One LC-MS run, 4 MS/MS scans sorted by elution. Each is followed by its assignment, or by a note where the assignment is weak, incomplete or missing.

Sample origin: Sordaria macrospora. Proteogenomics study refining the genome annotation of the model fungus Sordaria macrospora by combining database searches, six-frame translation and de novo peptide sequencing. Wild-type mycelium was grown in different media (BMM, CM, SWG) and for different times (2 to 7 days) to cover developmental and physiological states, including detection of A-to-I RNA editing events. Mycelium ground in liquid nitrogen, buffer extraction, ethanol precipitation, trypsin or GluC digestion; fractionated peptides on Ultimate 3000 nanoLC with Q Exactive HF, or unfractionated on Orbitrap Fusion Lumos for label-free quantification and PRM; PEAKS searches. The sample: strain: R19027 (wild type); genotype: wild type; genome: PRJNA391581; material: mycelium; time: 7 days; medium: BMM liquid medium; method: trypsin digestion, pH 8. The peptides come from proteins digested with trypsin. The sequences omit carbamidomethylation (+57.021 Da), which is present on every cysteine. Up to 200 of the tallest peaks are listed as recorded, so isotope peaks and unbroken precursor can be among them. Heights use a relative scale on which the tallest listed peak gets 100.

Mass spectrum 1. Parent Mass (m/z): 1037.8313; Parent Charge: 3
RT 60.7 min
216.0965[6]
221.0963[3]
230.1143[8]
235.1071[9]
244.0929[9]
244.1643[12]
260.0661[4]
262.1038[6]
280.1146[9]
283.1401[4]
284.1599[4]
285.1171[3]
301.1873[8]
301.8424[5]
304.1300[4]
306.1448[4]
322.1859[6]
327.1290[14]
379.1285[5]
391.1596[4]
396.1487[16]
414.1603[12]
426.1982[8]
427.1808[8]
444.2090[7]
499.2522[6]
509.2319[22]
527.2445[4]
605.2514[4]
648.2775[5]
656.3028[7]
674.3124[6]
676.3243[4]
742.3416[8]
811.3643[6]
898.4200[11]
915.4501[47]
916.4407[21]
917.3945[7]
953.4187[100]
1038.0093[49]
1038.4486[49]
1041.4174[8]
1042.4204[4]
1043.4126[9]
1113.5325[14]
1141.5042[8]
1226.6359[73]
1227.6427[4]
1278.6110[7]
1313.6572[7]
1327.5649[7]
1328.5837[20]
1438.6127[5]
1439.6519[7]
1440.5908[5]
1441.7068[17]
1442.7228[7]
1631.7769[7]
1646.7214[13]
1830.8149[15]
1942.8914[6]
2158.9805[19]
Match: ASAVDVESRPTISQSQSSISQPDGGSIFSSS [90%]
PTMs: none | Theoretical neutral mass: 3110.4640 Da | Neutral mass: 3110.472 Da | Stretches of unproven order: A1-A3, V4-D5, V6-R9, P10-T11, S15-Q21, P22-I27
Explained peaks: y(3)+ = 280.1146 | y(4)+ = 427.1808 | y(10)+ = 953.4187 | b(3)+ = 230.1143 | b(5)+ = 444.2090 | b(9)+ = 915.4501 | b(11)+ = 1113.5325 | b(12)+ = 1226.6359 | b(13)+ = 1313.6572 | b(14)+ = 1441.7068 | y(3)-H2O+ = 262.1038 | y(15)-NH3+ = 1438.6127 | b(5)-H2O+ = 426.1982 | b(9)-NH3+ = 898.4200 | internal SQ = 216.0965 | internal FS = 235.1071 | internal PDGG = 327.1290 | internal PDGGS = 414.1603 | internal PDGGSI = 527.2445 | b(12)+ 13C = 1227.6427

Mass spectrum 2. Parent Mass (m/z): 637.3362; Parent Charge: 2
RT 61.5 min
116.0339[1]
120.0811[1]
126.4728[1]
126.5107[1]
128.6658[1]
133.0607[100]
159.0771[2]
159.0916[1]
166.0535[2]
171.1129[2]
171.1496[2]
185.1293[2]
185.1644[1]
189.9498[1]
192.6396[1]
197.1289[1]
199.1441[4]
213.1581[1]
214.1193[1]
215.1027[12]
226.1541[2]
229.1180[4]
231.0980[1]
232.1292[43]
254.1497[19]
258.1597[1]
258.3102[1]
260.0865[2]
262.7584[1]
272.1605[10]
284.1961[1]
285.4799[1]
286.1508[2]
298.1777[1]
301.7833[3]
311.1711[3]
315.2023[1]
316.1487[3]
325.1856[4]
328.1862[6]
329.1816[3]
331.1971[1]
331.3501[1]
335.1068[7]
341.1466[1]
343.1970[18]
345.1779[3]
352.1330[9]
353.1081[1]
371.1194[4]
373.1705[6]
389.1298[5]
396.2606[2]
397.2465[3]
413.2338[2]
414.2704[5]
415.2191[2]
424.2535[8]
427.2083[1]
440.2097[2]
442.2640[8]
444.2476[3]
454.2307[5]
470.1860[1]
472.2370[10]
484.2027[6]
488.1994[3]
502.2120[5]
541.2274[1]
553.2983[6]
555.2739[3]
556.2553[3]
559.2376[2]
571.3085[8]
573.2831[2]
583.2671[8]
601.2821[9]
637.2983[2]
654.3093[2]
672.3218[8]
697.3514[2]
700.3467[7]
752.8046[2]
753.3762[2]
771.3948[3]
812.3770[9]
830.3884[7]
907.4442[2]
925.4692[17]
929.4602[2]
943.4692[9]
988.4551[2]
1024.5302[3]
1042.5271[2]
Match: GTIAVEGSDLVVN [99%]
PTMs: none | Theoretical neutral mass: 1272.6561 Da | Neutral mass: 1272.658 Da | Stretches of unproven order: G1-T2, G7-D9
Explained peaks: y(1)+ = 133.0607 | y(2)+ = 232.1292 | y(3)+ = 331.1971 | b(2)+ = 159.0771 | b(3)+ = 272.1605 | b(4)+ = 343.1970 | b(5)+ = 442.2640 | b(6)+ = 571.3085 | b(9)+ = 830.3884 | b(10)+ = 943.4692 | y(1)-NH3+ = 116.0339 | y(2)-H2O+ = 214.1193 | y(2)-NH3+ = 215.1027 | b(3)-H2O+ = 254.1497 | b(4)-H2O+ = 325.1856 | b(5)-H2O+ = 424.2535 | b(6)-H2O+ = 553.2983 | b(8)-H2O+ = 697.3514 | b(9)-H2O+ = 812.3770 | b(10)-H2O+ = 925.4692 | b(11)-H2O+ = 1024.5302 | a(4)+ = 315.2023 | a(5)+ = 414.2704 | internal AV = 171.1129 | internal VV-CO = 171.1496 | internal IA = 185.1293 | internal LV-CO = 185.1644 | internal VV = 199.1441 | internal LV = 213.1581 | internal VE = 229.1180 | internal GSD = 260.0865 | internal IAV = 284.1961 | internal SDL = 316.1487 | internal DLV = 328.1862 | internal VEGS = 373.1705 | internal EGSD = 389.1298 | internal SDLV = 415.2191

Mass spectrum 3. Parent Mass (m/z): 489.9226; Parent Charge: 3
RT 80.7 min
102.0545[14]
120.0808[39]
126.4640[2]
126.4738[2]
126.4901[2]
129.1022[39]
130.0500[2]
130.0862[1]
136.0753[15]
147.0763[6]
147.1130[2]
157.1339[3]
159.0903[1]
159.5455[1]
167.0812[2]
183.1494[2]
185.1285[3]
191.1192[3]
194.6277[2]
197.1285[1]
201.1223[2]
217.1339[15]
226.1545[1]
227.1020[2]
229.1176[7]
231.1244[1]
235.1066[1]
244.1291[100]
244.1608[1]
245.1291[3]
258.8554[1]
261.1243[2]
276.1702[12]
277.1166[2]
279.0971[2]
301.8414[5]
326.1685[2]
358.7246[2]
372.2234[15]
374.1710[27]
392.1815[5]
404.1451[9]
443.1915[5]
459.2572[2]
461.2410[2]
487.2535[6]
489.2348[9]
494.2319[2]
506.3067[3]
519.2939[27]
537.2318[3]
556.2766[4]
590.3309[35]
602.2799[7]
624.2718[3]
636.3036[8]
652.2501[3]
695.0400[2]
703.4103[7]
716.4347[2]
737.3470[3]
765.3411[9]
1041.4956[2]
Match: LDYPFEIAFKPQ [99%]
PTMs: none | Theoretical neutral mass: 1466.7446 Da | Neutral mass: 1466.746 Da | Stretches of unproven order: L1-D2, P4-F5
Explained peaks: y(1)+ = 147.0763 | y(2)+ = 244.1291 | y(3)+ = 372.2234 | y(4)+ = 519.2939 | y(5)+ = 590.3309 | y(6)+ = 703.4103 | b(2)+ = 229.1176 | b(3)+ = 392.1815 | b(5)+ = 636.3036 | b(6)+ = 765.3411 | y(1)-NH3+ = 130.0500 | y(2)-NH3+ = 227.1020 | b(3)-H2O+ = 374.1710 | a(2)+ = 201.1223 | a(6)+ = 737.3470 | internal IA-CO = 157.1339 | internal IA = 185.1285 | internal PF-CO = 217.1339 | internal KP = 226.1545 | internal PF = 245.1291 | internal YP = 261.1243 | internal FK = 276.1702 | internal FE = 277.1166 | internal DY = 279.0971 | internal FEIA = 461.2410 | internal PFEI = 487.2535 | internal YPFE = 537.2318 | imm. E = 102.0545 | imm. F = 120.0808 | imm. Y = 136.0753

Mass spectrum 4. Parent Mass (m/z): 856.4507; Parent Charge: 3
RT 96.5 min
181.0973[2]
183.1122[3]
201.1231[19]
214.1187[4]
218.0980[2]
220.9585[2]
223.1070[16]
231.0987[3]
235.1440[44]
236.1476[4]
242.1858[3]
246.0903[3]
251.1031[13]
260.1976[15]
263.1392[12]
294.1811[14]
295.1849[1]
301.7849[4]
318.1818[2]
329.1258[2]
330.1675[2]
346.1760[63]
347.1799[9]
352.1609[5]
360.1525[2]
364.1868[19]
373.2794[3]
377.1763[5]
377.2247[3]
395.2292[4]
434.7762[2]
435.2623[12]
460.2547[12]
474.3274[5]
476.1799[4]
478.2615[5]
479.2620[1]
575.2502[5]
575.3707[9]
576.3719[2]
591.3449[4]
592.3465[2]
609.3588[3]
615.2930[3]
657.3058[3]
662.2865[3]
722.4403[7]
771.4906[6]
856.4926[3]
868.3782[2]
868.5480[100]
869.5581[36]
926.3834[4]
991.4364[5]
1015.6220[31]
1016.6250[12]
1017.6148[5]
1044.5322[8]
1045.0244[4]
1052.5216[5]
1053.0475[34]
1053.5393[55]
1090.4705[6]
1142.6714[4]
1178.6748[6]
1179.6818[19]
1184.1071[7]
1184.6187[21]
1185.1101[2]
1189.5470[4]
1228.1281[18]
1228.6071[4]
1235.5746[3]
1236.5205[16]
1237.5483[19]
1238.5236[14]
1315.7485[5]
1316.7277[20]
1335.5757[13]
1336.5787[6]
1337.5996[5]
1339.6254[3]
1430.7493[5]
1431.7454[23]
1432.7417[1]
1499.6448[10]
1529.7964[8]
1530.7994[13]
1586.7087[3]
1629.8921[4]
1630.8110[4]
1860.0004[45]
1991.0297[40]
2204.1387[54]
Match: LSYVNMTEVVDHYFPPVTTLIK picked at isotope +1 [80%]; or LSYVN[+0.9840]MTEVVDHYFPPVTTLIK [15%]
Either deamidation, or the instrument picked a heavier isotope.
Neutral mass: 2566.330 Da (M+1 peak)
Explained peaks (best match): y(2)+ = 260.1976 | y(3)+ = 373.2794 | y(4)+ = 474.3274 | y(5)+ = 575.3707 | y(7)+ = 771.4906 | y(8)+ = 868.5480 | y(8)++ = 434.7762 | y(9)+ = 1015.6220 | y(10)+ = 1178.6748 | y(11)+ = 1315.7485 | y(12)+ = 1430.7493 | y(18)++ = 1052.5216 | b(2)+ = 201.1231 | b(3)+ = 364.1868 | y(2)-H2O+ = 242.1858 | b(2)-H2O+ = 183.1122 | b(3)-H2O+ = 346.1760 | internal PPV = 294.1811 | internal TEV = 330.1675 | internal VDH = 352.1609 | internal PPVT = 395.2292 | internal NMTE = 476.1799 | internal PPVTTL = 609.3588 | internal PPV 13C = 295.1849 | b(3)-H2O+ 13C = 347.1799 | y(5)+ 13C = 576.3719 | y(8)+ 13C = 869.5581 | y(9)+ 13C = 1016.6250 | y(10)+ 13C = 1179.6818 | y(12)+ 13C = 1431.7454 | y(12)+ 13C2 = 1432.7417